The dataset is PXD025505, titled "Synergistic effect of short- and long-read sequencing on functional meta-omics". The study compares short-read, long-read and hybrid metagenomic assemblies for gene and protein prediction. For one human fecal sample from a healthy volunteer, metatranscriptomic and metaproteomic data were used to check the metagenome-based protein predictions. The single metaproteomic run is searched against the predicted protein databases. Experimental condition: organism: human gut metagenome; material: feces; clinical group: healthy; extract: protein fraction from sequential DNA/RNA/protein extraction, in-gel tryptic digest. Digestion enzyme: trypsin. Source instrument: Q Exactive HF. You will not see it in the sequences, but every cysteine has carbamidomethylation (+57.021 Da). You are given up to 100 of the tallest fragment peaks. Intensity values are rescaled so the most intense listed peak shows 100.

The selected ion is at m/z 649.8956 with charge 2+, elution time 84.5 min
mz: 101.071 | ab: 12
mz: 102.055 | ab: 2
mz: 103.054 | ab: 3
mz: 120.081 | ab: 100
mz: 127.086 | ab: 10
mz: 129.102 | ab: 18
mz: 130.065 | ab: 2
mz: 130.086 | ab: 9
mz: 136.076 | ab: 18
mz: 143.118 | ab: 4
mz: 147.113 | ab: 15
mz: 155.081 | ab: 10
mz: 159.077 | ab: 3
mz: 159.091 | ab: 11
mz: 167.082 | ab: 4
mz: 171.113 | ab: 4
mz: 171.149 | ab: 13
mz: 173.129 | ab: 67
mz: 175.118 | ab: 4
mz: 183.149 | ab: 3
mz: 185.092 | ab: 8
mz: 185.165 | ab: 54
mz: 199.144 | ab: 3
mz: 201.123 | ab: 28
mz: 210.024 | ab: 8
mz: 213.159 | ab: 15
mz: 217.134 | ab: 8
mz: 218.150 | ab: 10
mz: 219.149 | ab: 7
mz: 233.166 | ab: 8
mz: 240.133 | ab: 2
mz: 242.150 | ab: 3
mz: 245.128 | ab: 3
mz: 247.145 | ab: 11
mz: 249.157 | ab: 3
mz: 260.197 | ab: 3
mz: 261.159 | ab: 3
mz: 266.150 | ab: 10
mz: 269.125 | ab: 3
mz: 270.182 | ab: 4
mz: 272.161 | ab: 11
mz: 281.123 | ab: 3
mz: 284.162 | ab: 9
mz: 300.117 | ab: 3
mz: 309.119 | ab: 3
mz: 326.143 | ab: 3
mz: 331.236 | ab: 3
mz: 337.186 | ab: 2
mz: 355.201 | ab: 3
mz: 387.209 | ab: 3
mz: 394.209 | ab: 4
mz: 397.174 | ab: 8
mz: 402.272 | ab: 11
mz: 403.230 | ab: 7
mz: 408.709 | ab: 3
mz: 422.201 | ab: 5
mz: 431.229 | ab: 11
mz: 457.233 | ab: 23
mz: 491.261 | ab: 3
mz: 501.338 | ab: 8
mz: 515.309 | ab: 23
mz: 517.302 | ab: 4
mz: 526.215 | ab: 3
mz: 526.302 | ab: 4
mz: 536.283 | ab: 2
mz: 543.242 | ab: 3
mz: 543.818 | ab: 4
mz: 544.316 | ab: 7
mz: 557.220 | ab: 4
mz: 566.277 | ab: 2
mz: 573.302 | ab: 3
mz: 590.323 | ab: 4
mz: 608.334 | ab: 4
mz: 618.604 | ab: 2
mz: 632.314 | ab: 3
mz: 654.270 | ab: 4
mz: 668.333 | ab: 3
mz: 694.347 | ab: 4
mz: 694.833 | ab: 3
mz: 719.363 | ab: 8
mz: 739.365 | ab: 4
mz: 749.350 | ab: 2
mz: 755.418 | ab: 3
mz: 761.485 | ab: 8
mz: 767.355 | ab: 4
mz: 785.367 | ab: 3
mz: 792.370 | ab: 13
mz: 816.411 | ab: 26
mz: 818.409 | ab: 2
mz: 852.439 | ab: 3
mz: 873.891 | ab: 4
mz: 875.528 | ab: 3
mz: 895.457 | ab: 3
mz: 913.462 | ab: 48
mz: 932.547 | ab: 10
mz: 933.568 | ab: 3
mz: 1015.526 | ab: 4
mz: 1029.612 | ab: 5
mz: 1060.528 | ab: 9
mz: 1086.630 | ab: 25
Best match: IVGPGNIFVALAK
Probability: 99%
Runners-up: none
Mods: none
Calculated monoisotopic mass: 1297.7758 Da
Error: +0.6 ppm
Bonds covered: 10 of 12
Order not fixed by the main ion series: I1-V2, I7-F8
Annotated peaks:
ion	m/z
y1	147.113
y2	218.150
y3	331.236
y4	402.272
y5	501.338
y7	761.485
y8	875.528
y9	932.547
y10	1029.612
y10++	515.309
y11	1086.630
y11++	543.818
b2	213.159
b3	270.182
y1-H2O	129.102
y1-NH3	130.086
y2-NH3	201.123
a2	185.165
PGN internal	269.125
GPGN internal	326.143
Imm-F	120.081